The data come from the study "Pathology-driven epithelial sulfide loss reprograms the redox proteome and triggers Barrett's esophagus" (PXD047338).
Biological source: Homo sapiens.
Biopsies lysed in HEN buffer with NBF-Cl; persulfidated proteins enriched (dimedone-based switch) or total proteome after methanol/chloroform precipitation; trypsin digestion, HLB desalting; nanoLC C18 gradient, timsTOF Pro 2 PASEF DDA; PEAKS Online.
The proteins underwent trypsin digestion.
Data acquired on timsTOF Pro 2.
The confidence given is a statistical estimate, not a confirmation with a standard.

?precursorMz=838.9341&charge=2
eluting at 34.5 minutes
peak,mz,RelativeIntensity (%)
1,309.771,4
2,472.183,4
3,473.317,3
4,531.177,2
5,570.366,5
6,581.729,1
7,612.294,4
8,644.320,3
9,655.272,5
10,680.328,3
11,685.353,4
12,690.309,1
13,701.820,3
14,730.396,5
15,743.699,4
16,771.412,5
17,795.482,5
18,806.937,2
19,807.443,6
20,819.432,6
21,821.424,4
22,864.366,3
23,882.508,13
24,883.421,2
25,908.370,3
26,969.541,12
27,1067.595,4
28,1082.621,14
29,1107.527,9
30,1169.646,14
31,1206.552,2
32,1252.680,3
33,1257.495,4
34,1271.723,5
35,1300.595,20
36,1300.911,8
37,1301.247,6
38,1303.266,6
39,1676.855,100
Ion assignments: y(4) = 473.32, y(5) = 570.37, y(7) = 795.48, y(8) = 882.51, y(9) = 969.54, y(10) = 1082.62, y(11) = 1169.65, y(12)-H2O = 1252.68, b(7)-CH4SO = 644.32, b(7)-H2O = 690.31, b(9)-H2O = 864.37, parent = 1676.86
Shortlist:
1. AM[Oxidation]STTSISSPQPGKLR (probable, 90%)
Chemical formula: C69H121N21O25S | Precursor error: -1.6 ppm | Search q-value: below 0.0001 | Organism: Homo sapiens | Measured neutral mass: 1675.854 Da | Order not fixed by the main ion series: A1-T5, P10-Q11, G13-R16